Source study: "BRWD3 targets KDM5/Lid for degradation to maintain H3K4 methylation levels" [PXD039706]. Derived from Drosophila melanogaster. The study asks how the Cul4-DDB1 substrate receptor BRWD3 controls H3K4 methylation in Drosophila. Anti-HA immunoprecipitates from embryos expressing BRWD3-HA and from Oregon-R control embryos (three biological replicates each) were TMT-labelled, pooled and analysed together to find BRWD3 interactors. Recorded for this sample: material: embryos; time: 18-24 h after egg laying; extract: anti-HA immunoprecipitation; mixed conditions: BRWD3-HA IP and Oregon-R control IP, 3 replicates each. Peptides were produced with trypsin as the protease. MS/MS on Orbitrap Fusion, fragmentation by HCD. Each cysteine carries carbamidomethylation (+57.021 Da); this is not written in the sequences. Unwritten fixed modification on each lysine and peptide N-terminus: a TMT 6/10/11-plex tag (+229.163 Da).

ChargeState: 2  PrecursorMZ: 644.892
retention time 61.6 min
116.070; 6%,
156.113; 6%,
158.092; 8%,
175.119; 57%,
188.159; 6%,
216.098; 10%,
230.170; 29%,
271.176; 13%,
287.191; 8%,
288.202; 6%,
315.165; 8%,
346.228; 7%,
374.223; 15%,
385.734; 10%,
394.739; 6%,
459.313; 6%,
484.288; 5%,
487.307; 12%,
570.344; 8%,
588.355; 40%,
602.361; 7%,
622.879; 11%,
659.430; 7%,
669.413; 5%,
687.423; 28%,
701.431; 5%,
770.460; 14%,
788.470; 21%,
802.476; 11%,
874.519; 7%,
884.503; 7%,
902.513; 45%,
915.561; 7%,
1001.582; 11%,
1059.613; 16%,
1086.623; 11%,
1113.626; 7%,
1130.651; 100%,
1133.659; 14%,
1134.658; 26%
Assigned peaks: 158.09 y1-NH3, 175.12 y1, 216.10 int TN, 230.17 whole tag, 271.18 y2-NH3, 287.19 b1, 288.20 y2, 315.17 int VTN, 346.23 a2, 374.22 b2, 459.31 a3, 484.29 y4-NH3, 487.31 b3, 570.34 b4-H2O, 588.36 b4, 602.36 y5, 659.43 a5, 669.41 b5-H2O, 687.42 b5, 701.43 y6, 770.46 b6-H2O, 788.47 b6, 802.48 y7, 874.52 a7, 884.50 b7-H2O, 902.51 b7, 915.56 y8, 1001.58 b8
Call: GSLTVTNVLR (very strong)
Elemental formula: C53[13C]4H102N15[15N]O17; Matched intensity: 65%; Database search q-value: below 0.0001